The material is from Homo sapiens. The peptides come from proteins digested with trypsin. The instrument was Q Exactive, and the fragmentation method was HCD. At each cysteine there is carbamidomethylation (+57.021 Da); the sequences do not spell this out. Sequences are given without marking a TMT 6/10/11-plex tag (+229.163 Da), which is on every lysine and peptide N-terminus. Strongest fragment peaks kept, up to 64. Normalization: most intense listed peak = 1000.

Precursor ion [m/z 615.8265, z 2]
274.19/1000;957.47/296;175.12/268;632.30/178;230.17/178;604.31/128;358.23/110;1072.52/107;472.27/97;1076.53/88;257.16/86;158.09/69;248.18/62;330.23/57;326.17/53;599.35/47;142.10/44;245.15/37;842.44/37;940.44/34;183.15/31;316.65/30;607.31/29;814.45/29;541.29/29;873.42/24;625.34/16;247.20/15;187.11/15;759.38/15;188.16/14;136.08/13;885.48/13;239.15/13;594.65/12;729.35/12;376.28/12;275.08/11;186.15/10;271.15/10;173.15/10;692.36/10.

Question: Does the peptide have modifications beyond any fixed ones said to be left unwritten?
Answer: No modification to report.

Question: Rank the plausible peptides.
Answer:
#1 QNCPIDVR - 99%

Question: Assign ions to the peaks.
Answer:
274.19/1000 [y2];957.47/296 [b6];175.12/268 [y1];632.30/178 [b3];230.17/178 [cleaved tag];604.31/128 [a3];358.23/110 [b1];1072.52/107 [unassigned];472.27/97 [b2];1076.53/88 [unassigned];257.16/86 [y2-17];158.09/69 [y1-17];248.18/62 [unassigned];330.23/57 [a1];326.17/53 [int PID];599.35/47 [y5];142.10/44 [unassigned];245.15/37 [unassigned];842.44/37 [b5];940.44/34 [b6-17];183.15/31 [unassigned];316.65/30 [unassigned];607.31/29 [prec-17^2+];814.45/29 [a5];541.29/29 [unassigned];873.42/24 [y7];625.34/16 [unassigned];247.20/15 [unassigned];187.11/15 [unassigned];759.38/15 [y6];188.16/14 [unassigned];136.08/13 [unassigned];885.48/13 [unassigned];239.15/13 [unassigned];594.65/12 [unassigned];729.35/12 [b4];376.28/12 [unassigned];275.08/11 [int NC];186.15/10 [unassigned];271.15/10 [unassigned];173.15/10 [unassigned];692.36/10 [unassigned].

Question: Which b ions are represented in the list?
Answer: b1, b2, b3, b4, b5 and b6.

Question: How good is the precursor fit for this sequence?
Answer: Using the theoretical m/z of 615.8267, one obtains an error of -0.4 ppm.

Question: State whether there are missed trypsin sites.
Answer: It has none.

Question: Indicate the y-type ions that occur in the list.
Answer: y1, y2, y5, y6 and y7.